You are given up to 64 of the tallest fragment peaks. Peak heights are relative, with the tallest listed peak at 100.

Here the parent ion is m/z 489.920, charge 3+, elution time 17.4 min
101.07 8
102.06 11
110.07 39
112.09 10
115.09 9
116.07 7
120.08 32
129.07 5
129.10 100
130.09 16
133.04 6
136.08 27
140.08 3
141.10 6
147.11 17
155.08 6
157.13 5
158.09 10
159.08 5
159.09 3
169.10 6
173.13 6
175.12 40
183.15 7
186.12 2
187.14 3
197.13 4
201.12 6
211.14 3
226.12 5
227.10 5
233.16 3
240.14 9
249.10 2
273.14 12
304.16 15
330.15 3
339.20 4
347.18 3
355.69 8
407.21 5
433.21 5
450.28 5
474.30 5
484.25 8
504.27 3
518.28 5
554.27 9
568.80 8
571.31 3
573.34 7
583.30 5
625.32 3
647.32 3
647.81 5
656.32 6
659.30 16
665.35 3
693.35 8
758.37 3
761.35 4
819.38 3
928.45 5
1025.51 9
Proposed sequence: RYSFRVPEEER
P(correct): 0.90
Explained intensity: 38%
From protein: Serine/threonine-protein kinase MRCK alpha (CDC42BPA, Q5VT25)
Position in protein: 1543-1553
Residues whose order the peaks leave open: Y2-S3, P7-E8
Marked peaks: 175.12 [y1], 304.16 [y2], 433.21 [y3], 659.30 [y5], 330.15 [y5^2], 758.37 [y6], 656.32 [y10^2], 407.21 [b3], 554.27 [b4], 355.69 [b5^2], 518.28 [b8^2], 647.32 [b10^2], 158.09 [y1-NH3], 647.81 [y10-NH3^2], 693.35 [b5-NH3], 347.18 [b5-NH3^2], 484.25 [precursor-NH3^3], 102.06 [imm(E)], 112.09 [imm(R-NH3)], 120.08 [imm(F)], 136.08 [imm(Y)]

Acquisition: The sample under study is from Homo sapiens. Sample details: strain: primary human umbilical vein endothelial cells (HUVEC); material: cells; extract: nuclear protein fraction; treatment: untreated control; method: Q Exactive, data-dependent label-free. The peptides result from digestion with trypsin. Fragmentation was done with HCD.